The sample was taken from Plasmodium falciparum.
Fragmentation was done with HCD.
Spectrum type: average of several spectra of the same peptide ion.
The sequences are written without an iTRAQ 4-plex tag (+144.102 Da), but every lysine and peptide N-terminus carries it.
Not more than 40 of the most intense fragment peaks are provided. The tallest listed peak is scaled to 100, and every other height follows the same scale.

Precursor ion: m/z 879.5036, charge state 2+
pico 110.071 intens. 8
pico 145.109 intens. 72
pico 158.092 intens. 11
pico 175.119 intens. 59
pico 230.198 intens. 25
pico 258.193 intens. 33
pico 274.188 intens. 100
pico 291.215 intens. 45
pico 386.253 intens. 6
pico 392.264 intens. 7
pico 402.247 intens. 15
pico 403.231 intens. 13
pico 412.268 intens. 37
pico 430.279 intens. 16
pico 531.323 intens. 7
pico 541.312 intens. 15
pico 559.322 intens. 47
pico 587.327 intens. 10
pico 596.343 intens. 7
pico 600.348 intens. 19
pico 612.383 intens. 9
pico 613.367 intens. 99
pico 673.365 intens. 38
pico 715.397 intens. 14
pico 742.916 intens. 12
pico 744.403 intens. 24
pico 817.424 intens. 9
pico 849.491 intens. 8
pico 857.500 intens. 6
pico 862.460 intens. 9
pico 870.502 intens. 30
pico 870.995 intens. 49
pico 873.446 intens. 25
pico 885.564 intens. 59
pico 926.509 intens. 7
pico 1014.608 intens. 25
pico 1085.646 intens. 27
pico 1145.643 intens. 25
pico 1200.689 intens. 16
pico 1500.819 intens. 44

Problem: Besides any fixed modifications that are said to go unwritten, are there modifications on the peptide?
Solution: Nope.

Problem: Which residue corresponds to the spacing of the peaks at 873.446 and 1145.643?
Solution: Gap 272.197: lysine (K) with an iTRAQ 4-plex tag, residue mass 272.197.

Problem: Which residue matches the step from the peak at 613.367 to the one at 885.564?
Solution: The residue matching the gap of 272.197 is lysine (K) with an iTRAQ 4-plex tag, residue mass 272.197.

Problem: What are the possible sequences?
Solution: IATENAEKPIEVR (firm)

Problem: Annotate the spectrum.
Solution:
* 145.11 = intact tag
* 158.09 = y1-NH3+
* 175.12 = y1+
* 230.20 = a1+
* 258.19 = b1+
* 274.19 = y2+
* 402.25 = internal EK
* 403.23 = y3+
* 412.27 = b3-H2O+
* 430.28 = b3+
* 531.32 = a4+
* 541.31 = b4-H2O+
* 559.32 = b4+
* 587.33 = internal NAEK
* 596.34 = y5-NH3+
* 600.35 = y9++
* 612.38 = internal EKPI
* 613.37 = y5+
* 673.37 = b5+
* 715.40 = y11++
* 742.92 = b11++
* 744.40 = b6+
* 870.50 = p-H2O++
* 871.00 = p-NH3++
* 873.45 = b7+
* 885.56 = y6+
* 1014.61 = y7+
* 1085.65 = y8+
* 1145.64 = b8+
* 1500.82 = y12+

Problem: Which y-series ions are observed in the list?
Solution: y1, y2, y3, y5, y6, y7, y8, y9, y11 and y12.